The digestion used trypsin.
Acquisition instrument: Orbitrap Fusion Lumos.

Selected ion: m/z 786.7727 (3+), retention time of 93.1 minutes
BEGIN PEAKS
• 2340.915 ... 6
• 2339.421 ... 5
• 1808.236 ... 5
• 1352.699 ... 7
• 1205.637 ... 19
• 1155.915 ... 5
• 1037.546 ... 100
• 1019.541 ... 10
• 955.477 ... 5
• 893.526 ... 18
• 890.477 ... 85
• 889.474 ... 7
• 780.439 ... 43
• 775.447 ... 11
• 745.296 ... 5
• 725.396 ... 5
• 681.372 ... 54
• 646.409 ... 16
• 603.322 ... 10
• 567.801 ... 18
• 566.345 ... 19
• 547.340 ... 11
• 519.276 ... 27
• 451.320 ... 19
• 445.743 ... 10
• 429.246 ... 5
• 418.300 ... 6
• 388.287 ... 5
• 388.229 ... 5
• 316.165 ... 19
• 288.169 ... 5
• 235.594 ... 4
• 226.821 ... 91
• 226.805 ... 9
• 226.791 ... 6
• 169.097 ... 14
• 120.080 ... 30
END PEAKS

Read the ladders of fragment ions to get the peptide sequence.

Charge 3+ and m/z 786.7727 put the neutral mass of the precursor at 2357.296 Da.

The y ladder begins at 19.018 (water plus a proton) and is read from the C-terminus:
y1 451.320: +432.302 = K(+304.21)
y2 566.345: +115.025 = D
y3 681.372: +115.027 = D
y4 780.439: +99.067 = V
y5 893.526: +113.087 = L/I
The last y ion falls 1464.78 short of MH+, which corresponds to an unassigned stretch

Reading the b ions from the N-terminus, with a proton (1.007) as the start:
b1 418.300: +417.293 = L/I with the terminal +304.21
b2 547.340: +129.040 = E
b3 646.409: +99.069 = V
b4 775.447: +129.038 = E
b5 890.477: +115.030 = D
b6 1037.546: +147.069 = F
b8 1205.637: +168.091 = a gap that may be A + P (this step gives no order)
b9 1352.699: +147.062 = F

From b 1352.699, y 893.526 and the neutral mass: 113.09 = L/I

Putting the steps together: (+304.21)-LEVEDF[gap 168.091]FLLVDDK(+304.21). This is not a full sequence. L = Leu or Ile.

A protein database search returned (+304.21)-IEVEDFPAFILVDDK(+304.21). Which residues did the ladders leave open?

PA accounts for the 168.091 gap (calc. 168.090).
Calculated mass 2357.302 Da; observed 2357.296 Da.

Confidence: 0.99
Explained peaks: y1 +K(+304.21) 451.320; y2 +D 566.345; y3 +D 681.372; y4 +V 780.439; y5 +L 893.526; b1 +(+304.21)-I 418.300; b2 +E 547.340; b3 +V 646.409; b4 +E 775.447; b5 +D 890.477; b6 +F 1037.546; b8 +PA 1205.637; b9 +F 1352.699; b6-H2O 1019.541; PA internal 169.097; FPA internal 316.165; PAFI internal 429.246; imm(F) 120.080